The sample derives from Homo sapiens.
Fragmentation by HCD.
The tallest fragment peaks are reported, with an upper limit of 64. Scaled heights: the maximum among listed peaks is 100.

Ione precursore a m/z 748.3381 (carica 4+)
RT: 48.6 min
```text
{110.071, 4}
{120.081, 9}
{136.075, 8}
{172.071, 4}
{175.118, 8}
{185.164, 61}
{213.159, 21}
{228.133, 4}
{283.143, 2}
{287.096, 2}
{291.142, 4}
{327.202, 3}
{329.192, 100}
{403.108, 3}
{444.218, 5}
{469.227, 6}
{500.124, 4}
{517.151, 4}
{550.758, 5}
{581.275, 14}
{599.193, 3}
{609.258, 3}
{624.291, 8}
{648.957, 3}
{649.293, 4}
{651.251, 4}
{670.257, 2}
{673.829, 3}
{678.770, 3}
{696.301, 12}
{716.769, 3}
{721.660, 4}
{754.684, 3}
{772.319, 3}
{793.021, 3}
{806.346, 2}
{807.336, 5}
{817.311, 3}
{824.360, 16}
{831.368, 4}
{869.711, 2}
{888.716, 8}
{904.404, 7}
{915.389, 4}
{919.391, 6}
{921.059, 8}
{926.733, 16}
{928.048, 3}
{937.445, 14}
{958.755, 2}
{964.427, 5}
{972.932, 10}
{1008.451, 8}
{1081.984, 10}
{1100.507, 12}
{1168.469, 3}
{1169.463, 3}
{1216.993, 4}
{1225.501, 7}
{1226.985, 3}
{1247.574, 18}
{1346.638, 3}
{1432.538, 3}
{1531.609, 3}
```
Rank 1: VLNGDDDVFAHTDNMVFYLQDHDPGR
Match probability: 0.99
Formula: C130H188N36O44S; Calculated mass: 2989.3301 Da; Mass error: -2.3 ppm; Backbone bonds with an ion: 21 of 25; Protein match: N-acetyllactosaminide beta-1,3-N-acetylglucosaminyltransferase 3 (B3GNT3, Q9Y2A9); Species: Homo sapiens; Measured neutral mass: 2989.323 Da
Identified fragments:
110.071  imm(H)
120.081  imm(F)
136.075  imm(Y)
172.071  internal NG
175.118  y1
185.164  a2
213.159  b2
228.133  internal LN
287.096  internal NGD
291.142  y5++
327.202  b3
329.192  y3
403.108  internal GDDD
444.218  y4
469.227  y8++
550.758  y9++
581.275  y5
624.291  y10++
648.957  y16+++
649.293  y16+++ M+1
673.829  y11++
696.301  y6
721.660  y18+++
754.684  y19+++
793.021  y20+++
806.346  y7-H2O
807.336  y7-NH3
824.360  y7
831.368  y21+++
869.711  y22+++
888.716  y23+++
904.404  y15++
926.733  y24+++
937.445  y8
964.427  y25+++
972.932  y16++
1008.451  y17++
1081.984  y18++
1100.507  y9
1247.574  y10
1346.638  y11